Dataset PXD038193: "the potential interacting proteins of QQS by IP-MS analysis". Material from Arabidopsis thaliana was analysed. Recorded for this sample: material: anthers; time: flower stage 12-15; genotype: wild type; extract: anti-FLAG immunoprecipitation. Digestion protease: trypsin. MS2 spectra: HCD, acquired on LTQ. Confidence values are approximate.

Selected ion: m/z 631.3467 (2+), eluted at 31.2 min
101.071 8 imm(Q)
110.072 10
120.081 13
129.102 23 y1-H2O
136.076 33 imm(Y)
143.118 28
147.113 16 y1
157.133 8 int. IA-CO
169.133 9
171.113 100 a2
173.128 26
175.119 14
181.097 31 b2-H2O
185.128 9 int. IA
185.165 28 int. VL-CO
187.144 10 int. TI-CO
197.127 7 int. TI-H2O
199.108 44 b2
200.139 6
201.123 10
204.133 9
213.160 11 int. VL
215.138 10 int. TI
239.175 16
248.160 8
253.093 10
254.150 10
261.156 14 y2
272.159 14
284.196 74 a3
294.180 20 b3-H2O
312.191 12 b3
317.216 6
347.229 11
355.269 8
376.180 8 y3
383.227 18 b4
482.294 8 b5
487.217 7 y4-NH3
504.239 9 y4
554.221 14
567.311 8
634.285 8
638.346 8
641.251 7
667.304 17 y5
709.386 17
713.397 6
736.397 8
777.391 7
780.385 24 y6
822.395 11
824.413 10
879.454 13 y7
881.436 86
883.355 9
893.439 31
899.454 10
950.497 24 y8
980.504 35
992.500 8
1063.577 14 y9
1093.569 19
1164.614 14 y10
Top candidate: PTIAVLYQDNK
P(correct): 0.99
Error: +5.9 ppm
Explained intensity: 55%
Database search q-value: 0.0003
Residues the ladder does not order: none